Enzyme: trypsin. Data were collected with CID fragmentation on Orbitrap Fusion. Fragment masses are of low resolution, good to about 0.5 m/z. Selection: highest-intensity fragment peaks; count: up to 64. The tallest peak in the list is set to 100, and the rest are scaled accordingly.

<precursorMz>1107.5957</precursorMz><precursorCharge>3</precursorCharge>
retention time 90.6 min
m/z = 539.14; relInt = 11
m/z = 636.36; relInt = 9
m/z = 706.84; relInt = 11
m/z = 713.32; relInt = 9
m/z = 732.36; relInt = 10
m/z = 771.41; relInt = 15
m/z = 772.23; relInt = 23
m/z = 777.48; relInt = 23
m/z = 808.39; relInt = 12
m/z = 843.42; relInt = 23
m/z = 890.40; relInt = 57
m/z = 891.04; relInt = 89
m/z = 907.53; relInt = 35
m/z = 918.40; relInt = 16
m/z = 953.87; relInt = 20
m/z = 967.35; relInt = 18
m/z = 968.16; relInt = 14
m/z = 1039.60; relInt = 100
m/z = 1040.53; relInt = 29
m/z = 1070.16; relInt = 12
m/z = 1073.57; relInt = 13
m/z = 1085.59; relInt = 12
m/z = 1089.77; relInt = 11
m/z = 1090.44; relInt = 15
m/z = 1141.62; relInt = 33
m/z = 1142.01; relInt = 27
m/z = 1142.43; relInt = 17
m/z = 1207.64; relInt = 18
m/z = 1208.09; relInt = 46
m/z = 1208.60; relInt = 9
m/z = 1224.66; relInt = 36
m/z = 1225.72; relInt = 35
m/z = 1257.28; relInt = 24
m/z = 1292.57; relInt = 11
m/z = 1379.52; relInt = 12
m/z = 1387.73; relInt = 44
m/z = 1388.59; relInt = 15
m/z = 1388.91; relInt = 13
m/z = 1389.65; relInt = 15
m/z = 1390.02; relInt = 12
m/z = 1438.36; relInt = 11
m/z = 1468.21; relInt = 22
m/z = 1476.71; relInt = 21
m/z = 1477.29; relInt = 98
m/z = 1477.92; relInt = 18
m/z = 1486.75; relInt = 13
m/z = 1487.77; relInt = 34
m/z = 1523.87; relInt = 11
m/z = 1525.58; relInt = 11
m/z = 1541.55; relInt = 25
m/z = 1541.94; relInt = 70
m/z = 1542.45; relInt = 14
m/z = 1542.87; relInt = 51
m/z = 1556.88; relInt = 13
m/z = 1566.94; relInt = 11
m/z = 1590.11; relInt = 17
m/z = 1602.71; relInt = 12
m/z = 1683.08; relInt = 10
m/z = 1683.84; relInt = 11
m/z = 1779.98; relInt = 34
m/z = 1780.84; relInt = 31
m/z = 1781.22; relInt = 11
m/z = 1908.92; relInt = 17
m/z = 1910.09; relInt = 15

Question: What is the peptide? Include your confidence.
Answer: {"LPSAPVATAVPLSHAEPPVVYGQPVATQPVEAK": "near certain, 99%"}

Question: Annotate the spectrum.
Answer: b7+ at 636.36, b15++ or y20+++ at 706.84, b16++ at 771.41, b9+ at 808.39, y8+ at 843.42, y17++ at 890.40, b10+ at 907.53, b19++ at 918.40, y10+ at 1039.60, y10+ M+1 at 1040.53, y32+++ at 1070.16, b23++ at 1141.62, y23++ at 1208.09, y12+ at 1224.66, y24++ at 1257.28, y25++ at 1292.57, y13+ at 1387.73, y13+ M+1 at 1388.59, b29++ at 1438.36, y29++ at 1477.29, y14+ at 1486.75, b30++ at 1487.77, b16-H2O+ at 1523.87, b16+ at 1541.94, y17+ at 1779.98, y17+ M+1 at 1780.84, y18+ at 1908.92, y18+ M+1 at 1910.09

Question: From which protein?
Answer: Tudor domain-containing protein (AB1Y20_017167, A0AB34IBL6), residues 140 to 172.

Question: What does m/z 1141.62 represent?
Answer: The identity of the m/z 1141.62 peak is b23++: the first 23 residues (LPSAPVATAVPLSHAEPPVVYGQ), charge 2+.

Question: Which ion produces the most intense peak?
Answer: m/z 1039.60 is labelled y10+, which refers to the last 10 residues (PVATQPVEAK), charge 1+.